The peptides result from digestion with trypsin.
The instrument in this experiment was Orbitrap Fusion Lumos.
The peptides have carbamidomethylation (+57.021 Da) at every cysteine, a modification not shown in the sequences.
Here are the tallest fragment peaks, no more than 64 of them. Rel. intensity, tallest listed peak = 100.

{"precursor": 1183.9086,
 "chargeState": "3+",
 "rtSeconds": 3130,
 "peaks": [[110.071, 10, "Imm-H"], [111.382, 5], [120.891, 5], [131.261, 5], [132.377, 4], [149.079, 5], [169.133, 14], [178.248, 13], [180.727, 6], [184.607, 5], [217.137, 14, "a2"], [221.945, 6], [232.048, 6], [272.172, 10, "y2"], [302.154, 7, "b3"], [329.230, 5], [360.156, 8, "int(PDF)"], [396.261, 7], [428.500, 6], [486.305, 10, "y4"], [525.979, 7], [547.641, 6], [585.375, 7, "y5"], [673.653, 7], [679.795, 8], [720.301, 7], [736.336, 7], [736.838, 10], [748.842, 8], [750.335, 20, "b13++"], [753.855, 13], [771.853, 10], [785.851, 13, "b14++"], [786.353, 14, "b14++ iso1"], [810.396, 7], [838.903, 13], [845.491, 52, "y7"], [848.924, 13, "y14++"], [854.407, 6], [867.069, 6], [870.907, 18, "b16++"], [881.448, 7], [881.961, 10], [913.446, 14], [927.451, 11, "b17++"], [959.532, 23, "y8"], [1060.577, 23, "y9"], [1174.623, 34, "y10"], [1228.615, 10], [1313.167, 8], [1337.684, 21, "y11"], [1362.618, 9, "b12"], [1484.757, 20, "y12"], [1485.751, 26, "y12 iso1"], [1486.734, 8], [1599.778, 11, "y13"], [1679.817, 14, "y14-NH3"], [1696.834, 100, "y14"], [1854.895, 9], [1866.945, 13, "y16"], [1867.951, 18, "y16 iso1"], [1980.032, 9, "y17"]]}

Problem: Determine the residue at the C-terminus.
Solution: Residue: arginine (R).

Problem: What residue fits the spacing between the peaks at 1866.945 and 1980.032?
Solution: Gap 113.087: leucine or isoleucine (L/I), residue mass 113.084.

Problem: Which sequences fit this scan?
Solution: LMGM(ox)GIFCHELGHALGLPDFYNTNPYVTLPR [highly likely]; alternatively LM(ox)GMGIFCHELGHALGLPDFYNTNPYVTLPR [less likely]

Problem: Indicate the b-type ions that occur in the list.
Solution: b3, b12, b13, b14, b16 and b17.

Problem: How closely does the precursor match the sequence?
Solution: We calculate m/z 1183.9087, so the error is -0.1 ppm.

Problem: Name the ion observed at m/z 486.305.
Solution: You are looking at y4 at m/z 486.305, which corresponds to the last 4 residues (TLPR), charge 1+.